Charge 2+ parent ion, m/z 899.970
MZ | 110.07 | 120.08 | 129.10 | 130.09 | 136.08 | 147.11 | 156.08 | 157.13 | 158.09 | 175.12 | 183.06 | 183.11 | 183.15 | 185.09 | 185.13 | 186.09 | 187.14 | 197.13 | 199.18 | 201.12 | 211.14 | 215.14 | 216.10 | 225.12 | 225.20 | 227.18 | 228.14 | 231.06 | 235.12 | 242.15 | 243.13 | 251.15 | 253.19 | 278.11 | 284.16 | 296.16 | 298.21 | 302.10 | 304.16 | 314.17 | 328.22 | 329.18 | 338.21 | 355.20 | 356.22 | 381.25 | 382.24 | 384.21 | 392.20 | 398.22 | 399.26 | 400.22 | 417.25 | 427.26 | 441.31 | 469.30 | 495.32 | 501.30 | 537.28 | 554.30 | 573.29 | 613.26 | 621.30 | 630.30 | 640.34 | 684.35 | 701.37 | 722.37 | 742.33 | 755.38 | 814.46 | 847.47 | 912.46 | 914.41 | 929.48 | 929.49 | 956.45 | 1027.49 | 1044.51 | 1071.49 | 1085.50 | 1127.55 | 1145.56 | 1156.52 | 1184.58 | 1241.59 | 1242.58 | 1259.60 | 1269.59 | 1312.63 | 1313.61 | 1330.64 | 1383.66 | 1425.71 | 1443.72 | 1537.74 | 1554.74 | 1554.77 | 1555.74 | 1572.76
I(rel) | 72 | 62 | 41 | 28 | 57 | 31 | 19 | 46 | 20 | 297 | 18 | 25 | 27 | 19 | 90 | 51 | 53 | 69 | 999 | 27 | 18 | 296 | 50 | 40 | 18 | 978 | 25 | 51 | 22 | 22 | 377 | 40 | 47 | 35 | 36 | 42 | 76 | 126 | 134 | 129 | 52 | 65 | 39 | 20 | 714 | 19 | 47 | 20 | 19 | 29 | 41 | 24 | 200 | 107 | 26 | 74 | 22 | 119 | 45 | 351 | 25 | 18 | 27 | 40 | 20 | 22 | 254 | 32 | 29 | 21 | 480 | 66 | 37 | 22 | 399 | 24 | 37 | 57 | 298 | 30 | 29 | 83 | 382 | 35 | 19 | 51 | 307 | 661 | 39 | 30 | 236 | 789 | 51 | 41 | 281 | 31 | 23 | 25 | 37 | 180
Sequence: LLELANTDDLFHLER, probability 0.99
Mods: none; Bonds covered: 13 of 14; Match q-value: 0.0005; Order not fixed by the main ion series: none
Fragment assignments: y1 175.12, y2 304.16, y3 417.25, y4 554.30, y5 701.37, y6 814.46, y7 929.48, y8 1044.51, y9 1145.56, y9++ 573.29, y10 1259.60, y10++ 630.30, y11 1330.64, y12 1443.72, y12++ 722.37, y13 1572.76, b2 227.18, b3 356.22, b4 469.30, y1-NH3 158.09, y3-NH3 400.22, y4-NH3 537.28, y5-NH3 684.35, y7-NH3 912.46, y8-NH3 1027.49, y9-H2O 1127.55, y10-H2O 1241.59, y10-NH3 1242.58, y10-H2O++ 621.30, y11-H2O 1312.63, y11-NH3 1313.61, y12-H2O 1425.71, y13-H2O 1554.74, y13-NH3 1555.74, b3-H2O 338.21, a2 199.18, a3 328.22, a4 441.31, int LA-CO 157.13, int LA 185.13, int AN 186.09, int LE-CO 215.14, int NT 216.10, int LE-H2O 225.12, int DD 231.06, int LE 243.13, int HL 251.15, int ELA-H2O 296.16, int ELA 314.17, int LFH 398.22, int LELA 427.26, imm H 110.07, imm F 120.08

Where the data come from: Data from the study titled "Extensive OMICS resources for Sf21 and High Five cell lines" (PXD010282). Organisms in this study: Spodoptera frugiperda and Trichoplusia ni. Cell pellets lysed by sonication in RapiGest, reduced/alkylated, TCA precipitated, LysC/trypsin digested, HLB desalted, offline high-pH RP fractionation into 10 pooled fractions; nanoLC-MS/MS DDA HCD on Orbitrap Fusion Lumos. Sample conditions: strain: Sf21; material: cells; extract: tryptic peptides, high pH reversed-phase prefractionated; method: MaxQuant Andromeda peak list, HCD FTMS. Digested with trypsin. Processing: isotope clusters collapsed and converted to charge 1; other peaks left as measured.